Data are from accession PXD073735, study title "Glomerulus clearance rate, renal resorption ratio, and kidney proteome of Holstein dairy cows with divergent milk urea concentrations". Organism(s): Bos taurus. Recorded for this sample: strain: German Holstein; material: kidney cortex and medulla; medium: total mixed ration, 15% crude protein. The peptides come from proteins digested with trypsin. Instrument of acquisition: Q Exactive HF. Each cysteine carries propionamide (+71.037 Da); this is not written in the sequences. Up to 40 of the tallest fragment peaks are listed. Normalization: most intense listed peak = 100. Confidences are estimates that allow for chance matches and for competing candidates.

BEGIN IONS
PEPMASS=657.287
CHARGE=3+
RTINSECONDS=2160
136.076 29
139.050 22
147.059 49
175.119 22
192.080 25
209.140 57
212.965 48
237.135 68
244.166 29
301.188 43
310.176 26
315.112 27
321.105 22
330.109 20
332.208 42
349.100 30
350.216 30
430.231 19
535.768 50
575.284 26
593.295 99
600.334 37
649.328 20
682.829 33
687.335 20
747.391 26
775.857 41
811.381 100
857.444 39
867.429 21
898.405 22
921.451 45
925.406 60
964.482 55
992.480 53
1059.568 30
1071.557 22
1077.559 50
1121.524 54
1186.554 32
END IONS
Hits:
#1 CCAADDKEACFAVEGPK (confidence 0.99)
PTMs: only the fixed ones
Formula: C81H128N22O29S3
From protein: Albumin (ALB, P02769)
Measured neutral mass: 1968.839 Da
Stretches of unproven order: A4-D5, D6-K7, C10-F11, A12-V13, P16-K17
Annotated peaks: 811.381 is y15++ | 1121.524 is y10 | 992.480 is y9 | 147.059 is a1 | 921.451 is y8 | 301.188 is y3 | 775.857 is y14++ | 600.334 is y6 | 682.829 is y12++ | 349.100 is b2 | 244.166 is y2 | 321.105 is a2 | 898.405 is y16++ | 430.231 is y4